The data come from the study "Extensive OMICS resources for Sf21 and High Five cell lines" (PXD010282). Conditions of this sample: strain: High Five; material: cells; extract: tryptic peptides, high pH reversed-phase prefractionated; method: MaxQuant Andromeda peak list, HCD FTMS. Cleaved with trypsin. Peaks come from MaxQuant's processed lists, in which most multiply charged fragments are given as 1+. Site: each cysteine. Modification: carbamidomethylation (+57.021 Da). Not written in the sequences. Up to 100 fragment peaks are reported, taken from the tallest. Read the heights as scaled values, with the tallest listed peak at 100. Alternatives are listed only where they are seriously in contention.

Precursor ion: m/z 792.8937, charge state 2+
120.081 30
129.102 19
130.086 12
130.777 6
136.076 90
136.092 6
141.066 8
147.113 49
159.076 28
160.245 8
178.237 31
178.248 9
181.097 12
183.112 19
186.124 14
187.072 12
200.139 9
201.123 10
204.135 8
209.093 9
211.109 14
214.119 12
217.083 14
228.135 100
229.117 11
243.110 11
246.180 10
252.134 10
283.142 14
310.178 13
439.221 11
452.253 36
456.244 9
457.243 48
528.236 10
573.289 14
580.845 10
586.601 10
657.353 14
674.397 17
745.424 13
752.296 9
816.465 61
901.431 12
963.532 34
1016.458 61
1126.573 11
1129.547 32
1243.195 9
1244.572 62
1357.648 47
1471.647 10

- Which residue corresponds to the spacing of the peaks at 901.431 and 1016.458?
  Peak-to-peak difference 115.027; matches aspartate (D), residue mass 115.027.

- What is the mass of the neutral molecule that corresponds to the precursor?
  1583.773 Da, where the mass equals 2 times (m/z − 1.00728).

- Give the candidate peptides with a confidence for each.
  {"LNLDLDEDSIFYK": "99%"}

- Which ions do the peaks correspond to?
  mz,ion
120.081,immonium F
129.102,y1-H2O
130.086,y1-NH3
136.076,immonium Y
147.113,y1
183.112,int SI-H2O
200.139,a2
201.123,int SI
211.109,b2-NH3
228.135,b2
229.117,int LD
310.178,y2
439.221,b4-NH3
456.244,b4
457.243,y3
657.353,y5
901.431,y7
1016.458,y8
1129.547,y9
1244.572,y10
1357.648,y11

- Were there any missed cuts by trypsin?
  No missed sites.

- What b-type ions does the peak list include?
  b2 and b4.